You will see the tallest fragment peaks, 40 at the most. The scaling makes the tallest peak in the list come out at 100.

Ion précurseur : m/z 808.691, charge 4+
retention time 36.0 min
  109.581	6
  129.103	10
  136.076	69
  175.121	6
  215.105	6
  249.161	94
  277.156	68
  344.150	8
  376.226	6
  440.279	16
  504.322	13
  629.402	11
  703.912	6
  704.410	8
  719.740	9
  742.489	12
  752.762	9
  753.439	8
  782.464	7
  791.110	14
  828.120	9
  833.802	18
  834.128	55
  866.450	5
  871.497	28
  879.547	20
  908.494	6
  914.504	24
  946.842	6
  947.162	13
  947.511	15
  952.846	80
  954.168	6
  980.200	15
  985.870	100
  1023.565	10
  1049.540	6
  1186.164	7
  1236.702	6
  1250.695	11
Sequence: YLVDEIQDVYRFQGVGINDKHIEIIVR, 0.99
Modified residues: none
Calculated mass: 3230.7088 Da
Bond coverage: 17 of 26
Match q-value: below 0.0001
Source protein: DNA-directed RNA polymerase subunit beta' (rpoC, A0A4P6HIE3)
Location: 1221-1247
Precursor neutral mass: 3230.735 Da
Residues whose order the peaks leave open: Y10-G14, G16-I17, N18-D19, E23-V26
Explained peaks: 175.121: y1 +R; 629.402: y5; 742.489: y6 +I; 879.547: y7 +H; 440.279: y7^2+; 504.322: y8^2+ +K; 1236.702: y10 +ND; 703.912: y12^2+ +GI; 753.439: y13^2+ +V; 719.740: y18^3+; 752.762: y19^3+ +V; 1186.164: y20^2+ +D; 791.110: y20^3+; 833.802: y21^3+ +Q; 871.497: y22^3+ +I; 914.504: y23^3+ +E; 952.846: y24^3+ +D; 985.870: y25^3+ +V; 1023.565: y26^3+ +L; 277.156: b2 +YL; 376.226: b3 +V; 249.161: a2; 215.105: int. VD; 344.150: int. VDE; 136.076: imm. Y; 704.410: y12^2+ 13C

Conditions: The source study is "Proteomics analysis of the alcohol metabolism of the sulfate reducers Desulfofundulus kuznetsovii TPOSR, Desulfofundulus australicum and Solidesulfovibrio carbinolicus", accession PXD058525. Sample conditions: material: cells; genotype: wild type; treatment: electron donor: ethanol; dose: 20 mM; medium: sulfate basal medium with cobalt and vitamin B12; time: mid-exponential phase. The proteins had been digested by trypsin. How were the spectra acquired? On Orbitrap Exploris 480, using HCD.